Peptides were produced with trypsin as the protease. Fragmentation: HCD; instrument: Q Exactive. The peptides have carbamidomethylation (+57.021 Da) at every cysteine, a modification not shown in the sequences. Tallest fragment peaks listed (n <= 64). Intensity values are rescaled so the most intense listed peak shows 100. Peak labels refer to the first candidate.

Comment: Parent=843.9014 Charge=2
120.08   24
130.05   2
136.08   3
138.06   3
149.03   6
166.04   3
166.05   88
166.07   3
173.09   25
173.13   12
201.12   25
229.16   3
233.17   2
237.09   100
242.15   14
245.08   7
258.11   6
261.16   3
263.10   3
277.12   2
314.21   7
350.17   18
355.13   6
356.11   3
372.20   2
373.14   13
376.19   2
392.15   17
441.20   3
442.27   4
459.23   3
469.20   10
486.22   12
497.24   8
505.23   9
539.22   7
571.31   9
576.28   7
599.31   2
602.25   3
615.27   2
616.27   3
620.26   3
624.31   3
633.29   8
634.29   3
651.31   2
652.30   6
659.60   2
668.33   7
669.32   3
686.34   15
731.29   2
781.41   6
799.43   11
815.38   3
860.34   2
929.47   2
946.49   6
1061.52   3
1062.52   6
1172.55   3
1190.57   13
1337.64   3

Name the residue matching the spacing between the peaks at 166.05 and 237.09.
The gap equals 71.04 and corresponds to alanine (A), which has a residue mass of 71.04.

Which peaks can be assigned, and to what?
* 166.05 = y1 +M(ox)
* 237.09 = y2 +A
* 350.17 = y3 +L
* 497.24 = y4 +F
* 201.12 = b2 +SL
* 314.21 = b3 +I
* 442.27 = b4 +Q
* 571.31 = b5 +E
* 686.34 = b6 +D
* 799.43 = b7 +I
* 946.49 = b8 +F
* 1061.52 = b9 +D
* 1190.57 = b10 +E
* 1337.64 = b11 +F
* 173.09 = y2-64
* 668.33 = b6-18
* 669.32 = b6-17
* 781.41 = b7-18
* 929.47 = b8-17
* 1172.55 = b10-18
* 173.13 = a2
* 233.17 = internal-IF-28
* 242.15 = internal-IQ
* 245.08 = internal-ED
* 258.11 = internal-QE
* 261.16 = internal-IF
* 263.10 = internal-FD
* 277.12 = internal-EF
* 355.13 = internal-QED-18
* 373.14 = internal-QED
* 376.19 = internal-DIF
* 392.15 = internal-FDE
* 486.22 = internal-IQED
* 505.23 = internal-EDIF
* 539.22 = internal-FDEF
* 120.08 = imm F

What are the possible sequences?
SLIQEDIFDEFLAM(ox)
Estimated probability: 99%